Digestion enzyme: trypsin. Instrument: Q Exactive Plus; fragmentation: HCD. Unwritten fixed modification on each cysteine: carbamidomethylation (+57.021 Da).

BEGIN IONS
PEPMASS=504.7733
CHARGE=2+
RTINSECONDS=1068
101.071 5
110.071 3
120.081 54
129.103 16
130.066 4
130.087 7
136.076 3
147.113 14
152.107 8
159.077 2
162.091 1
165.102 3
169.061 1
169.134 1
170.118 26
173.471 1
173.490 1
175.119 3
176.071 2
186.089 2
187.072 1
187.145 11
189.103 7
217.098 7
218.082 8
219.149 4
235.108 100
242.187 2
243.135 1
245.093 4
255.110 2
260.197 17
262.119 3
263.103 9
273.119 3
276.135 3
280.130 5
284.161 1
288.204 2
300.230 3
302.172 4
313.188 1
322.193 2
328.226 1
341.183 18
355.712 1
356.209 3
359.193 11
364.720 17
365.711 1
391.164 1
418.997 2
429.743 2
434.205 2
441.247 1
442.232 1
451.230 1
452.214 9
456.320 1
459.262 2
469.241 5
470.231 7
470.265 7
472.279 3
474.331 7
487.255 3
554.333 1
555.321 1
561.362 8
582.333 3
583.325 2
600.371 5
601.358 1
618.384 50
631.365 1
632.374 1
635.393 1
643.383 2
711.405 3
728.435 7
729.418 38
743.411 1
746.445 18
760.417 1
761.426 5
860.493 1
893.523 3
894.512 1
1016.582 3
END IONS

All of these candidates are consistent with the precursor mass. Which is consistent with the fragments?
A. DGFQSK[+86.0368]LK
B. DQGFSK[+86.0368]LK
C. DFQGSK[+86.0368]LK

Choose C, DFQGSK[+86.0368]LK. Counting the matched b and y ions gives 5 for A, 5 for B and 9 for C.

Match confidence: highly likely, 90%
Interpreted peaks: 101.071 imm Q | 120.081 imm F | 129.103 y1-H2O | 130.087 y1-NH3 | 147.113 y1 | 186.089 internal-QG | 235.108 a2 | 242.187 y2-H2O | 245.093 b2-H2O | 255.110 internal-QGS-H2O | 260.197 y2 | 263.103 b2 | 273.119 internal-QGS | 276.135 internal-FQ | 284.161 internal-SK[+86.0368]-H2O | 300.230 internal-K[+86.0368]L-CO | 302.172 internal-SK[+86.0368] | 328.226 internal-K[+86.0368]L | 341.183 internal-GSK[+86.0368]-H2O | 359.193 internal-GSK[+86.0368] | 364.720 y6-H2O²⁺ | 391.164 b3 | 456.320 y3-H2O | 472.279 internal-GSK[+86.0368]L | 474.331 y3 | 487.255 internal-QGSK[+86.0368] | 561.362 y4 | 600.371 y5-H2O | 601.358 y5-NH3 | 618.384 y5 | 728.435 y6-H2O | 729.418 y6-NH3 | 746.445 y6 | 893.523 y7